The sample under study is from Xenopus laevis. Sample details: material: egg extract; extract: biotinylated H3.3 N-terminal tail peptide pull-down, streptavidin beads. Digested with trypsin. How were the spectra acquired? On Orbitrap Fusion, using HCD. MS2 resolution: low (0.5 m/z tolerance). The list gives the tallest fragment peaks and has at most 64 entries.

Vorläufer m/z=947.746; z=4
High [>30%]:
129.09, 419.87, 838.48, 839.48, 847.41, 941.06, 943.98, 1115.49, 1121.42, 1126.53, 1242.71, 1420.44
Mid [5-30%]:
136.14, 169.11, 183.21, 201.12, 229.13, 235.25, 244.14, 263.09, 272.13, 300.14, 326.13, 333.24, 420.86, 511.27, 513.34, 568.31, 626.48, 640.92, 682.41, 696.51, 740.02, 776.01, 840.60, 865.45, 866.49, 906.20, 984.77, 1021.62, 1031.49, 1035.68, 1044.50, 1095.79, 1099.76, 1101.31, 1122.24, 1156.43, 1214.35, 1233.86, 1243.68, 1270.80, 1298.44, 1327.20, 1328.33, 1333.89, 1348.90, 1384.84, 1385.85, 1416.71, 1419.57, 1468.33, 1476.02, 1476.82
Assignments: 272.13: y2 +PR | 513.34: y4 +IK | 838.48: y7 +PID | 419.87: y7^2+ | 1095.79: y10 +SGL | 906.20: y16^2+ | 1099.76: y19^2+ +EEE | 1156.43: y20^2+ +I | 847.41: y22^3+ +NN | 1327.20: y23^2+ +N | 300.14: b3 +[+42.0106]-SGL | 263.09: b5^2+ +KP | 1021.62: b9 | 511.27: b9^2+ | 568.31: b10^2+ +N | 682.41: b12^2+ +NN | 1419.57: b25^2+ | 1476.02: b26^2+ +L | 169.11: b2-H2O | 839.48: y7 M+1
Suggested sequence: [+42.0106]-SGLKPETEHNNNNIEEEVRTLFVSGLPIDIKPR
Chance of being right: 0.99
Calculated monoisotopic mass: 3786.9541 Da
Backbone bonds with an ion: 14 of 32
Source protein: MGC84222 protein (rbpms2.L, Q66IX3)
Position in protein: 2-34
Taxon: Xenopus laevis
Observed mass: 3786.955 Da
Order not shown by the fragments: S1-L3, K4-P5, E6-H9, V18-V23, S24-G25, P27-D29, I30-K31, P32-R33